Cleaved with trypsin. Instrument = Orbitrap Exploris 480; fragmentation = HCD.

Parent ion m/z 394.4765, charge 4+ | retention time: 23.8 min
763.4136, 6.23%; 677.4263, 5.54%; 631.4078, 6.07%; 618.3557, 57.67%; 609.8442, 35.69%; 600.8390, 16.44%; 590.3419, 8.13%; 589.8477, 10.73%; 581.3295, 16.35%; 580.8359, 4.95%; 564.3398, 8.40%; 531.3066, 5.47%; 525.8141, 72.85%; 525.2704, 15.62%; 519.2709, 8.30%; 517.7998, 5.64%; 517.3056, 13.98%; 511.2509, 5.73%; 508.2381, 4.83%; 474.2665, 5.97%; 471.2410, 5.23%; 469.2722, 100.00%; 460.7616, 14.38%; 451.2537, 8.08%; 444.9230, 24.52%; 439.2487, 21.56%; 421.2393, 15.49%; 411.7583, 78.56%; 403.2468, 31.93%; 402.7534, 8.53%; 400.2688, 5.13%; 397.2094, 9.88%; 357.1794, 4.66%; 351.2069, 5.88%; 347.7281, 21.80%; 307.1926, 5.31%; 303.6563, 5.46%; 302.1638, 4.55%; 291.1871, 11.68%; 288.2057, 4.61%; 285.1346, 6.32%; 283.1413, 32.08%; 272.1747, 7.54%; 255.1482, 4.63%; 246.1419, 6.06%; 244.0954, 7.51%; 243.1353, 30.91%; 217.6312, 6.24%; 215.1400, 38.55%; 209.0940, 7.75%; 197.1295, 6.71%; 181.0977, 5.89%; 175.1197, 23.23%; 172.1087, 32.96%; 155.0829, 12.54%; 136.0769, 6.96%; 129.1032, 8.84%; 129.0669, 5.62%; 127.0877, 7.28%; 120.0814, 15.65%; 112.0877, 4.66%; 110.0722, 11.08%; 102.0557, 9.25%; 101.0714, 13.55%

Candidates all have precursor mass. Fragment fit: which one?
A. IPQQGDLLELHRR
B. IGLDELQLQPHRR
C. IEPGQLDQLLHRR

(C)

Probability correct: 0.99
Assigned peaks: imm(Q) 101.0714; imm(E) 102.0557; imm(H) 110.0722; imm(R-NH3) 112.0877; PG-CO internal 127.0877; PG internal 155.0829; y_1 175.1197; a_2 215.1400; b_2 243.1353; DQ internal 244.0954; PGQ internal 283.1413; y_4^2 291.1871; y_5^2 347.7281; QLD internal 357.1794; b_4 397.2094; y_6-NH3^2 403.2468; y_6^2 411.7583; y_11^3 444.9230; y_3-NH3 451.2537; y_7-NH3^2 460.7616; y_7^2 469.2722; b_5-NH3 508.2381; PGQLD internal 511.2509; y_8-NH3^2 517.3056; b_5 525.2704; y_8^2 525.8141; y_4-NH3 564.3398; y_9-H2O^2 580.8359; y_9-NH3^2 581.3295; y_9^2 589.8477; y_10-NH3^2 609.8442; y_10^2 618.3557; y_5-NH3 677.4263